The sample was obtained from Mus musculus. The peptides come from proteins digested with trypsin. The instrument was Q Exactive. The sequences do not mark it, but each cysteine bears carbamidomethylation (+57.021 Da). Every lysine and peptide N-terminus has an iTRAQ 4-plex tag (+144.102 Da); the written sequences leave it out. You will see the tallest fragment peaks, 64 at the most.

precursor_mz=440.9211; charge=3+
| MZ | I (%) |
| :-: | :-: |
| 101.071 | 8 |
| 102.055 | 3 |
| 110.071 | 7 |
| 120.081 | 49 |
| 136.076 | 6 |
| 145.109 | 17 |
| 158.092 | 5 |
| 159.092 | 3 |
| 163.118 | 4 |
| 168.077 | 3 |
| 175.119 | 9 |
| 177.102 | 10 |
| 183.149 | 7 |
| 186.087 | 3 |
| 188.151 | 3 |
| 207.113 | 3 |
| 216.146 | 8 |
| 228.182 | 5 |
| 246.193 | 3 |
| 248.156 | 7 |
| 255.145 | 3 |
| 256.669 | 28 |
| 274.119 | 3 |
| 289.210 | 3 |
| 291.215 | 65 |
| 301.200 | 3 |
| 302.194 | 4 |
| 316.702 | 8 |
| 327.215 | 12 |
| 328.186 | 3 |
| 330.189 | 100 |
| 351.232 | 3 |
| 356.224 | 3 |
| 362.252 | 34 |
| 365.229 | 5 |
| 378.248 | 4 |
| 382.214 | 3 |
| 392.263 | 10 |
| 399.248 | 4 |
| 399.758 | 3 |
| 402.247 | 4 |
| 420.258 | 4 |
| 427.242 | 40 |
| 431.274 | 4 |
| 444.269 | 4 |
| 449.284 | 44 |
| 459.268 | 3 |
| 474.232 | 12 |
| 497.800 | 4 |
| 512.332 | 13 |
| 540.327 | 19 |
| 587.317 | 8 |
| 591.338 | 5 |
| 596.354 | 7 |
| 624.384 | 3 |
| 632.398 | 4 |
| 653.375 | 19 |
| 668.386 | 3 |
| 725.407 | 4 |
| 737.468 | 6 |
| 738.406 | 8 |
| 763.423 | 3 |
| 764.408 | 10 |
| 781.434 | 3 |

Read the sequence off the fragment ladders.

The neutral mass is 1319.741 Da for the 3+ precursor at m/z 440.9211.

y ladder as read from the C-terminus, with water plus a proton (19.018) as the base:
y1 291.215: +272.197 = K(+144.10)
y2 362.252: +71.037 = A
y3 449.284: +87.032 = S
y4 596.354: +147.070 = F
y5 653.375: +57.021 = G
y6 781.434: +128.059 = Q
From: last y ion; to: whole peptide (MH+); difference: 539.31 = a stretch that the mass alone does not identify

b series, N-terminal end first, starting from the mass of a proton (1.007):
b1 216.146: +215.139 = A with the terminal +144.10
b2 330.189: +114.043 = N
b3 427.242: +97.053 = P
b4 540.327: +113.085 = L/I
b5 668.386: +128.059 = Q
b6 725.407: +57.021 = G

Calculated mass 1319.744 Da; matched peptide ANPIQGFSAK. The ladders do not distinguish L from I.

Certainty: 99%
Labelled peaks:
immonium Q 101.071
immonium F 120.081
tag ion 145.109
int. QG-CO 158.092
int. QG 186.087
a1 188.151
b1 216.146
y1 291.215
a2 302.194
b2 330.189
y2 362.252
y6-H2O++ 382.214
a3 399.248
b3 427.242
y3-H2O 431.274
y3 449.284
a4 512.332
b4 540.327
y4 596.354
y5 653.375
b5 668.386
b6 725.407
y6-H2O 763.423
y6-NH3 764.408
y6 781.434